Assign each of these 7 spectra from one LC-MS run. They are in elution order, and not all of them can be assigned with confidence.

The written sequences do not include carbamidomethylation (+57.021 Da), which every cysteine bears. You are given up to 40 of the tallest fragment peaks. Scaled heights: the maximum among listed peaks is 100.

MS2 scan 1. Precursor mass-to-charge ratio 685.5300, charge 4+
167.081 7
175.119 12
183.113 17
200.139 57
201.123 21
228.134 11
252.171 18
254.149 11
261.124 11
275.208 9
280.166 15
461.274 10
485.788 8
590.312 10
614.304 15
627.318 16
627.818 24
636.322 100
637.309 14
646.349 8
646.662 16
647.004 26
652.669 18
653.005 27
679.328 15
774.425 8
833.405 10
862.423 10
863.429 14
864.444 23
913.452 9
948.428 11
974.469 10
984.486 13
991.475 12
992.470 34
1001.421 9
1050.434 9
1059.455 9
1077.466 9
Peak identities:
mz,ion
275.208,y2 +KK
461.274,y4 +GE
590.312,y5 +E
833.405,y7 +DQ
948.428,y8 +D
1077.466,y9 +E
228.134,b2 +NL
1059.455,y9-H2O
254.149,b5-NH3++
200.139,a2
Proposed peptide: NLAKPGVTS(+79.97)TSDS(+79.97)EDEDDQEGEKK - unlikely; or NLAKPGVTS(+79.97)TS(+79.97)DSEDEDDQEGEKK - unlikely; or NLAKPGVTSTS(+79.97)DS(+79.97)EDEDDQEGEKK - unlikely; or NLAKPGVT(+79.97)STSDS(+79.97)EDEDDQEGEKK - unlikely

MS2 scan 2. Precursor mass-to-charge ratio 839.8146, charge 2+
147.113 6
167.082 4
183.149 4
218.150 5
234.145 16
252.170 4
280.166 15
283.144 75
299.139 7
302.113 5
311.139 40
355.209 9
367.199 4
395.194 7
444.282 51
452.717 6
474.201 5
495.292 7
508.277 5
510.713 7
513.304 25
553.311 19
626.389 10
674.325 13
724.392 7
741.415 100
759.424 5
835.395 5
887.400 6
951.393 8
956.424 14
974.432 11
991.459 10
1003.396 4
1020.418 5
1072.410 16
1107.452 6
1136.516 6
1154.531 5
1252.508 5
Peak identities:
mz,ion
147.113,y1 +K
218.150,y2 +A
355.209,y3 +H
553.311,y5 +PT
951.393,y9
311.139,b2 +FY
474.201,b3 +Y
1020.418,y10-H3PO4
510.713,y10-H3PO4++
1107.452,y11-H3PO4
283.144,a2
Proposed peptide: FYYSS(+79.97)GSSS(+79.97)PTHAK - possible; or FYYSS(+79.97)GSS(+79.97)SPTHAK - unlikely; or FYYSS(+79.97)GS(+79.97)SSPTHAK - unlikely

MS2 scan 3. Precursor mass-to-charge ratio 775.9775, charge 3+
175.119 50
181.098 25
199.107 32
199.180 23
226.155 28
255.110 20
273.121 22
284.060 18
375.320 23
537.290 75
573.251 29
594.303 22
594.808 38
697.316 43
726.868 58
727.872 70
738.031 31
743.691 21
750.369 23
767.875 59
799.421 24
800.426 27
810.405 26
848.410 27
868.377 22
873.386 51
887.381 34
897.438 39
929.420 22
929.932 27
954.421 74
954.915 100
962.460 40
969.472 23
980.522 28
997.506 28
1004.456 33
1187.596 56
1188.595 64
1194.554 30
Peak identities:
mz,ion
175.119,y1 +R
537.290,y4 +PQH
697.316,y5 +C
810.405,y6 +L
897.438,y7 +S
273.121,b4
255.110,b4-H2O
Proposed peptide: AGGSPAS(+79.97)YHGS(+79.97)PEASLCPQHR - unlikely; or AGGSPASY(+79.97)HGS(+79.97)PEASLCPQHR - unlikely; or AGGS(+79.97)PASYHGS(+79.97)PEASLCPQHR - unlikely; or AGGS(+79.97)PAS(+79.97)YHGSPEASLCPQHR - unlikely

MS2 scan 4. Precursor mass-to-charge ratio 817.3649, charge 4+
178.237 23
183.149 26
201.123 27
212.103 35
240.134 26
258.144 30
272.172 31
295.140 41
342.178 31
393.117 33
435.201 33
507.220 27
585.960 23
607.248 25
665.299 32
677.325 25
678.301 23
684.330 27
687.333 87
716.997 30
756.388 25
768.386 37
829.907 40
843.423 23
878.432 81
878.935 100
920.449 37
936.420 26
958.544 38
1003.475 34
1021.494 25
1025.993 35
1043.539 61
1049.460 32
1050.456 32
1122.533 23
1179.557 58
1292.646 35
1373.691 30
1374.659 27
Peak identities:
mz,ion
435.201,y4
607.248,y6 +GD
678.301,y7 +A
1049.460,y10 +LEE
1373.691,y13 +PVK
687.333,y13++
829.907,y16++ +PST
878.432,y17++ +P
585.960,y17+++
258.144,b2 +EK
201.123,y2-NH3
240.134,b2-H2O
1021.494,b10-H3PO4
393.117,int PNT(+79.97)
878.935,y17++ isotope
1050.456,y10 isotope
Proposed peptide: EKS(+79.97)PPDQSAVPNT(+79.97)PPSTPVKLEEAGDGCAK - possible; or EKSPPDQS(+79.97)AVPNT(+79.97)PPSTPVKLEEAGDGCAK - unlikely

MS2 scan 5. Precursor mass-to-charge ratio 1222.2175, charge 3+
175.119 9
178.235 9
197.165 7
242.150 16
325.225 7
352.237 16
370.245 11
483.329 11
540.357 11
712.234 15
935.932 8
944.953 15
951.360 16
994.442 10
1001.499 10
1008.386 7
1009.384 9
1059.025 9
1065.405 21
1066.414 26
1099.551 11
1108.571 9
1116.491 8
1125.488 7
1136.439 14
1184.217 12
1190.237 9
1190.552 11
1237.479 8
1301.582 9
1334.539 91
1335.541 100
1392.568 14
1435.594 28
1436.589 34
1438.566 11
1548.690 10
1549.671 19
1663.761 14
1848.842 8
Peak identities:
mz,ion
175.119,y1 +R
712.234,y5
951.360,y8 +PAA
1008.386,y9 +G
1065.405,y10 +G
1136.439,y11 +A
1237.479,y12 +T
1334.539,y13 +P
1435.594,y14 +T
1548.690,y15 +L
370.245,b3 +KLQ
483.329,b4 +L
540.357,b5 +G
352.237,b3-H2O
242.150,int LQ
1009.384,y9 isotope
1066.414,y10 isotope
1335.541,y13 isotope
1436.589,y14 isotope
Proposed peptide: KLQLGTSQEGQGQTGS(+79.97)HGELLTPTAGGPAAGCCCR - unlikely; or KLQLGTS(+79.97)QEGQGQTGSHGELLTPTAGGPAAGCCCR - unlikely; or KLQLGT(+79.97)SQEGQGQTGSHGELLTPTAGGPAAGCCCR - unlikely; or KLQLGTSQEGQGQT(+79.97)GSHGELLTPTAGGPAAGCCCR - unlikely

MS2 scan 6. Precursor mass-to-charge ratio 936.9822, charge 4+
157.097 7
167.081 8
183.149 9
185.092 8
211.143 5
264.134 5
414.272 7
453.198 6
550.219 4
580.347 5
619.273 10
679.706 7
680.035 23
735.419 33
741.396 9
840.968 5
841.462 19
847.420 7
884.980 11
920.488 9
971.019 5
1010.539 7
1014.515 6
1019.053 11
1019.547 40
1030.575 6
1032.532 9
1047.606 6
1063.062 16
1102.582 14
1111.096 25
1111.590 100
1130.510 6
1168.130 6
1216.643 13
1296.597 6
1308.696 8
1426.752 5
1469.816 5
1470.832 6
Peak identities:
mz,ion
1047.606,y10
735.419,y14++
840.968,y16++ +PN
1019.053,y20++
679.706,y20+++
1111.096,y22++ +PS
414.272,b4
1130.510,b10
1030.575,y10-NH3
1010.539,y20-NH3++
1102.582,y22-NH3++
580.347,b6-H3PO4
1032.532,b10-H3PO4
1296.597,b12-H2O
1426.752,b14-H3PO4
453.198,int PPEE
Proposed peptide: IAKTPS(+79.97)PPEEPSPLPSPTASPNHTLAPASPAPVRPR - probable
Theoretical neutral mass: 3743.9036 Da
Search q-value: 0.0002

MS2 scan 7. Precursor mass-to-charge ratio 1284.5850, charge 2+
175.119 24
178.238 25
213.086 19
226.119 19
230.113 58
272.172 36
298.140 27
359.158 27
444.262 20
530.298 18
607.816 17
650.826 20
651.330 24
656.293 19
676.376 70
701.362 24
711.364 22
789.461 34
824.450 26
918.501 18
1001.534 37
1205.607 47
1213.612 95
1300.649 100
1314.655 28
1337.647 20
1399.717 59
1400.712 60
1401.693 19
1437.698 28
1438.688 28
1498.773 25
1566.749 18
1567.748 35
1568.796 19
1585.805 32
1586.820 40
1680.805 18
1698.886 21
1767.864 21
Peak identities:
mz,ion
175.119,y1 +R
676.376,y6
789.461,y7 +L
918.501,y8 +E
1205.607,y11 +SEA
1437.698,y13 +TM
1566.749,y14 +E
Proposed peptide: LSY(+79.97)ASAESLETMSEAELPLGFSR - possible; or LSYAS(+79.97)AESLETMSEAELPLGFSR - unlikely; or LSYASAES(+79.97)LETMSEAELPLGFSR - unlikely; or LS(+79.97)YASAESLETMSEAELPLGFSR - unlikely

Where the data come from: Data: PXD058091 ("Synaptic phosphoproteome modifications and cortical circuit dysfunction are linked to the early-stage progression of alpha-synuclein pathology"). Organism(s): Mus musculus. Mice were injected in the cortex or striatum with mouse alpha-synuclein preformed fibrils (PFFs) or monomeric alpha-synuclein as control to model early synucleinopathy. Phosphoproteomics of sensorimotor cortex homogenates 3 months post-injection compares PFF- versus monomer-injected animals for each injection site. Recorded for this sample: strain: C57; material: sensorimotor cortex homogenate; treatment: monomeric alpha-synuclein (control); time: 3 months post-injection; extract: phosphopeptide enrichment (PolyMAC). The enzyme used for digestion was trypsin. Measured on Orbitrap Fusion Lumos (HCD).